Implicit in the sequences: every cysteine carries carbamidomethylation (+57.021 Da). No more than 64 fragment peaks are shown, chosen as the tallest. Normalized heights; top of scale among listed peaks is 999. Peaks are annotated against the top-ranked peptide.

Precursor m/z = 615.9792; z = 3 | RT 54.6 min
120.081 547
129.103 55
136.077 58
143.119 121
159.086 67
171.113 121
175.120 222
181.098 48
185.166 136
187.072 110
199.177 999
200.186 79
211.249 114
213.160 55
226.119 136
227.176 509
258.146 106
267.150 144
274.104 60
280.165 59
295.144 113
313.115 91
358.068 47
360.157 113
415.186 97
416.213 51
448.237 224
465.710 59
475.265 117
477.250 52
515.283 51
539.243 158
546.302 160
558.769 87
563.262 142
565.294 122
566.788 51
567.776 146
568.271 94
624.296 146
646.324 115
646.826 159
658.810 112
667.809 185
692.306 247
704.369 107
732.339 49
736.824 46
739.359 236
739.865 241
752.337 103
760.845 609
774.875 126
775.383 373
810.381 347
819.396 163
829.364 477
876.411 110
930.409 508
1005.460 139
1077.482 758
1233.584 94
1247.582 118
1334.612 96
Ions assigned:
120.081: imm(F)
143.119: int GI-CO
171.113: int GI
175.120: y1
185.166: int LV-CO
187.072: int GE
213.160: int LV
227.176: b2
258.146: int SGI
274.104: int GES
415.186: y6^2+
448.237: y3
465.710: y7^2+
539.243: y8^2+
563.262: y4
624.296: y10^2+
658.810: y11-H2O^2+
667.809: y11^2+
692.306: y5
732.339: y12^2+
752.337: y13-NH3^2+
760.845: y13^2+
810.381: y14^2+
829.364: y6
930.409: y7
1077.482: y8
1247.582: y10
1334.612: y11
Assignment: LLVGESGIFTHEDCLR, very strong, 99%
Theoretical neutral mass: 1844.9091 Da; Matched intensity: 56%; Backbone bonds with an ion: 12 of 15; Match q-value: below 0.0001; Measured neutral mass: 1844.916 Da; Stretches of unproven order: G7-I8, C14-L15

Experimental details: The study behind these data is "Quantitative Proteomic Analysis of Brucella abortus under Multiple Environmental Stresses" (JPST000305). The sample was sourced from Brucella abortus. Digest: trypsin. Instrument used: Q Exactive.